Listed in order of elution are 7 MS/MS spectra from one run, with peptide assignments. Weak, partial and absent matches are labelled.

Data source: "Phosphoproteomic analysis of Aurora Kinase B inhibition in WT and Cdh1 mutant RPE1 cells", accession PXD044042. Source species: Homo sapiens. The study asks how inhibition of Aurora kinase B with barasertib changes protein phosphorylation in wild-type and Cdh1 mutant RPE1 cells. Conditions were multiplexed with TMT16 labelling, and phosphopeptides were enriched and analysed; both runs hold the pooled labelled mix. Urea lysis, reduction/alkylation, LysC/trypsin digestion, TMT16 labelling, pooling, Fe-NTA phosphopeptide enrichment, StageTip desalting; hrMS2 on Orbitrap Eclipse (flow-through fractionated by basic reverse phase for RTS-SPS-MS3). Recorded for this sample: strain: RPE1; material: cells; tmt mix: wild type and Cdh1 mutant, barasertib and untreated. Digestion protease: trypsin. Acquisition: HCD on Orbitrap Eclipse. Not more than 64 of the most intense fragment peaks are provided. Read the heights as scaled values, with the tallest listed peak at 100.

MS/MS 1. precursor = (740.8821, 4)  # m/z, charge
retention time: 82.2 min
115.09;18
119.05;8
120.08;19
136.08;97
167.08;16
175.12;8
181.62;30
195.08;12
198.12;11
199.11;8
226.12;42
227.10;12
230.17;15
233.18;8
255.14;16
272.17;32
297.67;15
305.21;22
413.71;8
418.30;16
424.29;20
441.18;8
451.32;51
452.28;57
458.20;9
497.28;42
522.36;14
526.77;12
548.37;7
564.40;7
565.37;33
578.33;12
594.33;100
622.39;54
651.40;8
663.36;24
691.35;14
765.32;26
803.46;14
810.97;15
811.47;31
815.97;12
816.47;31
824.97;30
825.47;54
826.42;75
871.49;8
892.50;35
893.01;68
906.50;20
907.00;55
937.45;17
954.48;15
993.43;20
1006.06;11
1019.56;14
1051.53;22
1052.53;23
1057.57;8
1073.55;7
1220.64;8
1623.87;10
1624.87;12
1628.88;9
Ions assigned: none made
Top hit: unidentified

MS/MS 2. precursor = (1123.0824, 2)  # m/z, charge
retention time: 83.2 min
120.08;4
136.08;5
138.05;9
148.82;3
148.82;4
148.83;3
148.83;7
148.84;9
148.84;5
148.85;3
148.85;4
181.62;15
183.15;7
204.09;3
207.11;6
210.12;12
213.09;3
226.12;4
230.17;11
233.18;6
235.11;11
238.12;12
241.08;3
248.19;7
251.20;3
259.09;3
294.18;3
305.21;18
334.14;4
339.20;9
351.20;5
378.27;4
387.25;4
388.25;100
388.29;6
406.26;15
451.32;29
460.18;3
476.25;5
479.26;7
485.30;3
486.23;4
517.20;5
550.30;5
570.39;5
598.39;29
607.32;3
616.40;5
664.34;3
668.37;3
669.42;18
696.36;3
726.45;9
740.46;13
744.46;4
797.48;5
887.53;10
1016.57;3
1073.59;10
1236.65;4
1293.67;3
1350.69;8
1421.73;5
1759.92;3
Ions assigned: none made
Top hit: no reliable match

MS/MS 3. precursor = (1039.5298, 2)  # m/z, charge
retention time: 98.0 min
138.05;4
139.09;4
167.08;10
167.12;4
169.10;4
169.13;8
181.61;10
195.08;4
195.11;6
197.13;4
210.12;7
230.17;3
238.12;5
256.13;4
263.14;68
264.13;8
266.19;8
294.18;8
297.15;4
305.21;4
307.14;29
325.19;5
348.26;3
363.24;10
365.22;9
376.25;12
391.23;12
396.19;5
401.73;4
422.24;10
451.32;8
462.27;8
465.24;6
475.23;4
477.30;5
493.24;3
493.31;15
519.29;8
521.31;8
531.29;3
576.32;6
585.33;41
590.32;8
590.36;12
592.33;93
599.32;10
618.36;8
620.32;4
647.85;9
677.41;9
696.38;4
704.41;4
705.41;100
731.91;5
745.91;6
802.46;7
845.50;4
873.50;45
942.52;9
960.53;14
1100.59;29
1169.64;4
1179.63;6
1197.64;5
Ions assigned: none made
Top hit: none found

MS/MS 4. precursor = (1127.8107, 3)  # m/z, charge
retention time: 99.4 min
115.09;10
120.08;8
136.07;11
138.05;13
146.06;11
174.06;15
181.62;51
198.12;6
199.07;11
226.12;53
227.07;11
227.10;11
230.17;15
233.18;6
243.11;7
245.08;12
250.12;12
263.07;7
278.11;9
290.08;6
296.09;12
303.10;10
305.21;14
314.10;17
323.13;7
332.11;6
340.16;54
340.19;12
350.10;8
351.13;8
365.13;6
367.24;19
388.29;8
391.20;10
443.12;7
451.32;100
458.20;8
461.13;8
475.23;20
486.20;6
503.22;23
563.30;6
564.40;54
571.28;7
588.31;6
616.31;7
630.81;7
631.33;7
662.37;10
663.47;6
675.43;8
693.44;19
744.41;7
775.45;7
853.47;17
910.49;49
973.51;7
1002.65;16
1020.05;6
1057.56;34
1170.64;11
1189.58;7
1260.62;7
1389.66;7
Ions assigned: 451.32 y1 +K[TMTpro], 973.51 y13++, 174.06 b1 +[Acetyl]-M, 146.06 a1, 136.07 Imm-Y, 305.21 whole tag
Top hit: [Acetyl]-MAYS[Phospho]DTTMMS[Phospho]DDIDWLRSHRGVC[Carbamidomethyl]K[TMTpro] - 10%; alternatively [Acetyl]-MAYS[Phospho]DTT[Phospho]MMSDDIDWLRSHRGVC[Carbamidomethyl]K[TMTpro] - 10%; alternatively [Acetyl]-MAYS[Phospho]DT[Phospho]TMMSDDIDWLRSHRGVC[Carbamidomethyl]K[TMTpro] - 10%; alternatively [Acetyl]-MAY[Phospho]S[Phospho]DTTMMSDDIDWLRSHRGVC[Carbamidomethyl]K[TMTpro] - 10%
Positional isomers that this scan does not fully resolve.

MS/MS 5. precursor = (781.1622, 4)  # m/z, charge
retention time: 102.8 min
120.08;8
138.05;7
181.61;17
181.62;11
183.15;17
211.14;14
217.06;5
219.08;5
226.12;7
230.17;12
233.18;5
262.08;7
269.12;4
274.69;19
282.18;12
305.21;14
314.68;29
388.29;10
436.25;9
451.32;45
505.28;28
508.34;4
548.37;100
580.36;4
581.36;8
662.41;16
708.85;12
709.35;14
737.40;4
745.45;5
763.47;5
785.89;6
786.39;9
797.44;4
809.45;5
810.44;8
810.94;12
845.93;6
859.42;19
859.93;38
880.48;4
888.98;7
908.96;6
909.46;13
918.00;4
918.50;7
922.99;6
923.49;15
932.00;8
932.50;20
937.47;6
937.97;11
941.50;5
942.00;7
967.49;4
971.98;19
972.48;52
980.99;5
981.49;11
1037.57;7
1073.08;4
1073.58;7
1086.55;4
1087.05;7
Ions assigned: none made
Top hit: unknown

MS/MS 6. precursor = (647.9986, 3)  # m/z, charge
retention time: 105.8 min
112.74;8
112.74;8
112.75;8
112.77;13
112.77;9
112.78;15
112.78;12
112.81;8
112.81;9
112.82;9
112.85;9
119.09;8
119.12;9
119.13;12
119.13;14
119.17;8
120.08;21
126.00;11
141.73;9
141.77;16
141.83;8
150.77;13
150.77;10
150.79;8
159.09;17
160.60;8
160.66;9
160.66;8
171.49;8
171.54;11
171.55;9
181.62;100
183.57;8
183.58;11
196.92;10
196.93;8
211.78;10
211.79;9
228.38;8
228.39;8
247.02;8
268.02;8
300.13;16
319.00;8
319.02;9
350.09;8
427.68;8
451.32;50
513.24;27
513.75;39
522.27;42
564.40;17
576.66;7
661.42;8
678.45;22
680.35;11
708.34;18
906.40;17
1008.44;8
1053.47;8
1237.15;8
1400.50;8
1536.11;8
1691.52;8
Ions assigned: 451.32 y1 +K[TMTpro], 564.40 y2 +L, 678.45 y3 +N, 522.27 b2 +[TMTpro]-GC[Carbamidomethyl], 708.34 b3 +W, 661.42 y3-NH3, 906.40 b5-H3PO4, 1053.47 b6-H3PO4, 680.35 a3, 120.08 Imm-F, 159.09 Imm-W
Top hit: [TMTpro]-GC[Carbamidomethyl]WES[Phospho]FLNLK[TMTpro] - 98%
Explained intensity: 27% | Backbone bonds with an ion: 5 of 9 | Source protein: Ankyrin repeat and IBR domain-containing protein 1 (ANKIB1, Q9P2G1) | Order not shown by the fragments: G1-C2, E4-L7

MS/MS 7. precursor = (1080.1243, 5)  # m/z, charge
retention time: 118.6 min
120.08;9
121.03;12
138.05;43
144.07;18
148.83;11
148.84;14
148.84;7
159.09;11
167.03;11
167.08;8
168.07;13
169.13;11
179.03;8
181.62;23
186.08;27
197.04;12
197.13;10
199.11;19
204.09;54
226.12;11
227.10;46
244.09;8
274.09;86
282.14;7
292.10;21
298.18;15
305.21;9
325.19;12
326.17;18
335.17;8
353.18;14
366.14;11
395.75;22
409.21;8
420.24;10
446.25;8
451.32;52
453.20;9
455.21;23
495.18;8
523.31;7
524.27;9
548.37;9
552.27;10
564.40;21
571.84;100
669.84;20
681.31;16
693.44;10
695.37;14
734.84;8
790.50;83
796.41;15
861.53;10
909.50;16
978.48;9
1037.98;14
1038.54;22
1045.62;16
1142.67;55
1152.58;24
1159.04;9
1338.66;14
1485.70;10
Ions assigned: none made
Top hit: none found